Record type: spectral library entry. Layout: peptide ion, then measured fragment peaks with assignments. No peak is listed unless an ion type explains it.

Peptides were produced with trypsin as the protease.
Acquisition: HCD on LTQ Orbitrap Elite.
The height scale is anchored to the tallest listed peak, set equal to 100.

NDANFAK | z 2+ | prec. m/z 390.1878
87.0521 97 a1
147.1100 100 y1
200.1371 14 y2-H2O
230.0721 32 b2
301.1060 23 b3
462.2461 35 y4-NH3
550.3030 70 y5
665.3270 42 y6
Confidence in the match: high, 99%